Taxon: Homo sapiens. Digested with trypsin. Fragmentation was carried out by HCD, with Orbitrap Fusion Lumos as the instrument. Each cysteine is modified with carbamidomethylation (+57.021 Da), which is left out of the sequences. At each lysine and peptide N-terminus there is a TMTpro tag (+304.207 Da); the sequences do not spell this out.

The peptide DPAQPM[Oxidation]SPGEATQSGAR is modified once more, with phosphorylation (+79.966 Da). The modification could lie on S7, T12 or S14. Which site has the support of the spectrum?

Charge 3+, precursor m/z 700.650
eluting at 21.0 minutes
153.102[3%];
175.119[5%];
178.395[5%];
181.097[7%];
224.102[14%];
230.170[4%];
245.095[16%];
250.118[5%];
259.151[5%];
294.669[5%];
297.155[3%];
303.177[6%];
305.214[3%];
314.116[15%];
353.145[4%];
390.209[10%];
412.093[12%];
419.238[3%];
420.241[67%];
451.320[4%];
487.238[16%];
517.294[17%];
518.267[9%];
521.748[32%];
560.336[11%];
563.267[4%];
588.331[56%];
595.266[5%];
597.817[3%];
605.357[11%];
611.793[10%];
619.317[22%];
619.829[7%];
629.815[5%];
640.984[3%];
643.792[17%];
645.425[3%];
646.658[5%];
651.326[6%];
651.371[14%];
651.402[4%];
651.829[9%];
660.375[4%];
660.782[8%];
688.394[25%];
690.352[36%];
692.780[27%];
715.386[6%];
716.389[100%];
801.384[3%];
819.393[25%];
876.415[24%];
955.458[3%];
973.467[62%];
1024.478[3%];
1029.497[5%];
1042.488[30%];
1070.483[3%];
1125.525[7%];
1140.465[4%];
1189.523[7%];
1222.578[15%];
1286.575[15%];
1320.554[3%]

The modification lies on S7, hence DPAQPM[Oxidation]S[Phospho]PGEATQSGAR. Looking at y7 at 690.352, y8 at 819.393 and y10 at 973.467, the match is with S7, not with T12. The observation of y7 at 690.352, y8 at 819.393 and y10 at 973.467 is consistent with S7 and inconsistent with S14.

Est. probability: 99%
Peak identities: 175.119 (y1), 303.177 (y3), 390.209 (y4), 518.267 (y5), 619.317 (y6), 690.352 (y7), 819.393 (y8), 876.415 (y9), 973.467 (y10), 487.238 (y10(2+)), 1140.465 (y11), 692.780 (y13(2+)), 420.241 (b1), 517.294 (b2), 588.331 (b3), 716.389 (b4), 801.384 (y8-H2O), 955.458 (y10-H2O), 1042.488 (y11-H3PO4), 521.748 (y11-H3PO4(2+)), 1189.523 (y12-H3PO4), 595.266 (y12-H3PO4(2+)), 1286.575 (y13-H3PO4), 1320.554 (y13-CH4SO), 643.792 (y13-H3PO4(2+)), 660.782 (y13-CH4SO(2+)), 1029.497 (b7-H3PO4), 560.336 (a3), 688.394 (a4), 245.095 (int. PM[Oxidation]), 297.155 (int. PAQ), 412.093 (int. PM[Oxidation]S[Phospho]), 305.214 (cleaved tag)